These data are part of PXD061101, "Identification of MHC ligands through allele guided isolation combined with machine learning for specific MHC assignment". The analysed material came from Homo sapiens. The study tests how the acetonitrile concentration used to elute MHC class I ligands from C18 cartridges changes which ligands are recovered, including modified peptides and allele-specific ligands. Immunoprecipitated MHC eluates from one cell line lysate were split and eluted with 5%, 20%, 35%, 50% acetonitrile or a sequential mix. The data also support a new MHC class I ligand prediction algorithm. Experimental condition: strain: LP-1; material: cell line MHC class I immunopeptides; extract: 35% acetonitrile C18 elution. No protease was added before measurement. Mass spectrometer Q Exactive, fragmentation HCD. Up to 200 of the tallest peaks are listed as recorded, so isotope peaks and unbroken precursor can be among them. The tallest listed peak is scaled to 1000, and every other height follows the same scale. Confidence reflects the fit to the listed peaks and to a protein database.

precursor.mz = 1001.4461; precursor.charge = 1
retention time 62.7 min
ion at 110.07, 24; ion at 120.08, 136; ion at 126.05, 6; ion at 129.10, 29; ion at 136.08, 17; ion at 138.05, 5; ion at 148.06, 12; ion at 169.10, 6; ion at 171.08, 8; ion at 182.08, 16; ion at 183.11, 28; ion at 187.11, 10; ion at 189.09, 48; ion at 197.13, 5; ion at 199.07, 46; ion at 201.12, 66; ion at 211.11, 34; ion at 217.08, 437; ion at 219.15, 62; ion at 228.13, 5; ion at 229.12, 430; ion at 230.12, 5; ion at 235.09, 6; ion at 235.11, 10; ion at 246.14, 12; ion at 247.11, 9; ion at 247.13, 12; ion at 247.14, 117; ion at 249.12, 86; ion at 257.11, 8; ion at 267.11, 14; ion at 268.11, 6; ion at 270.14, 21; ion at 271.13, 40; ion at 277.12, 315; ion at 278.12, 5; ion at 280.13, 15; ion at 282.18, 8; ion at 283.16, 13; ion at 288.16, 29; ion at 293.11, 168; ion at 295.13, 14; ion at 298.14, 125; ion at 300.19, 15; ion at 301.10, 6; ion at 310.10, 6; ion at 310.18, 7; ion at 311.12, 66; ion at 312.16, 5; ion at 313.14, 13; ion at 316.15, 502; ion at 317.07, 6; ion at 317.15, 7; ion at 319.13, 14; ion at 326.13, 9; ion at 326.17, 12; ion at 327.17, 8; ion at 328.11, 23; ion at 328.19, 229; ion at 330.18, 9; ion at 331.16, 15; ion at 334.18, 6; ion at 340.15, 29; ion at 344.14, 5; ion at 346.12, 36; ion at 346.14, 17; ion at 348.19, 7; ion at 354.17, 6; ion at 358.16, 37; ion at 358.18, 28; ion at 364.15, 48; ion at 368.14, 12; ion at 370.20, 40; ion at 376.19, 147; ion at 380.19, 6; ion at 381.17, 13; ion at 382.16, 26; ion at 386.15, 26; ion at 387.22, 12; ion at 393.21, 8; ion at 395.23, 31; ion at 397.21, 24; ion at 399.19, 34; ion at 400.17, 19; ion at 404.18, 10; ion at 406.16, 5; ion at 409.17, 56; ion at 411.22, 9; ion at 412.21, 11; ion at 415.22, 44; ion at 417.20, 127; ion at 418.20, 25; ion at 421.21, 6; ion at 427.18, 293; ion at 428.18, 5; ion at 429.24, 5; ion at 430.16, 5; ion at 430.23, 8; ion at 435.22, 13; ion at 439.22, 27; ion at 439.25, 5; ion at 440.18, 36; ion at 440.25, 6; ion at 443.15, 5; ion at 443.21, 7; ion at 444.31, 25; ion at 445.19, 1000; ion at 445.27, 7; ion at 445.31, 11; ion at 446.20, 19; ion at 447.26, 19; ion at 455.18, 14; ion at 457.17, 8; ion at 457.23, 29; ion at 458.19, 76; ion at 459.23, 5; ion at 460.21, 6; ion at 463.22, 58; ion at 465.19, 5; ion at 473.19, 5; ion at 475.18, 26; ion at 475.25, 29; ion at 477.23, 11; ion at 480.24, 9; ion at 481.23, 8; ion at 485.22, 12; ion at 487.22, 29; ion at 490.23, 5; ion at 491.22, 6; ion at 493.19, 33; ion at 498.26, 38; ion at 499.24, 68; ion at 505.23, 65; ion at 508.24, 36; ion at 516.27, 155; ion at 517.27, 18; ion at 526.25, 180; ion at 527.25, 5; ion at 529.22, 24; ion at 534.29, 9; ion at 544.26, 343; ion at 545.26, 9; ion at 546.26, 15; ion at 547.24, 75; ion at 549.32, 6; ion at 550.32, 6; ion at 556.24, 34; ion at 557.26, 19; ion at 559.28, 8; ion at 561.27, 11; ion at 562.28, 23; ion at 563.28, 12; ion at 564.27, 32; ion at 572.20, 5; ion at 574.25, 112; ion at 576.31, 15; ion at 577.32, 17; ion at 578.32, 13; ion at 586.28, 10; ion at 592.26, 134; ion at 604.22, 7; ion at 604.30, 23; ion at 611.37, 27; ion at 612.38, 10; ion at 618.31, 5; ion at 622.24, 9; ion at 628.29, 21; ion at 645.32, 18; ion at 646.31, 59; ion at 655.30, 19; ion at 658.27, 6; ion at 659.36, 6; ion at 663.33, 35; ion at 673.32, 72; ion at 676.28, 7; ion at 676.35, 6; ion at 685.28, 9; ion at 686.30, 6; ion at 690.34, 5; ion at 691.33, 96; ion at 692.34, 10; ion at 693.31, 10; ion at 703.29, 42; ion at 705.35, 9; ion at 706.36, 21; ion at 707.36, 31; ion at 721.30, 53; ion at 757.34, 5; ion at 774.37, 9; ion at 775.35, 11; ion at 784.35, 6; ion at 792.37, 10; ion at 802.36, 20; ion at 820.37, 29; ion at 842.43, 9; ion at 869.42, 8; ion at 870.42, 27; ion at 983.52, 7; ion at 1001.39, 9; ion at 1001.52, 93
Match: SEVEVFEY
How sure: 0.99
Modified residues: none; Chemical formula: C46H64N8O17; Calculated mass: 1000.4389 Da; Error: -0.1 ppm; Matched intensity: 67%; Bond coverage: 6 of 7; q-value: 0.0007; Protein match: Membrane cofactor protein (CD46, P15529); Protein positions: 176-183; Protein's organism: Homo sapiens; Observed mass: 1000.439 Da
Fragment annotation: 120.08 Imm-F | 136.08 Imm-Y | 182.08 y1 | 189.09 a2 | 201.12 int. EV-CO | 211.11 int. EV-H2O | 217.08 b2 | 219.15 int. VF-CO | 229.12 int. EV | 230.12 int. EV M+1 | 247.14 int. VF | 249.12 int. FE-CO | 277.12 int. FE | 278.12 int. FE M+1 | 288.16 a3 | 293.11 y2-H2O | 310.18 int. VEV-H2O | 311.12 y2 | 316.15 b3 | 317.15 b3 M+1 | 328.19 int. VEV | 340.15 int. EVE-H2O | 358.16 int. EVE | 358.18 int. EVF-H2O | 376.19 int. EVF | 417.20 a4 | 418.20 a4 M+1 | 427.18 b4-H2O | 428.18 b4-H2O M+1 | 440.18 y3-H2O | 445.19 b4 | 446.20 b4 M+1 | 457.23 int. EVEV | 458.19 y3 | 475.25 int. VEVF | 505.23 int. EVFE | 516.27 a5 | 517.27 a5 M+1 | 526.25 b5-H2O | 527.25 b5-H2O M+1 | 544.26 b5 | 545.26 b5 M+1 | 557.26 y4 | 663.33 a6 | 673.32 b6-H2O | 686.30 y5 | 691.33 b6 | 792.37 a7 | 802.36 b7-H2O | 820.37 b7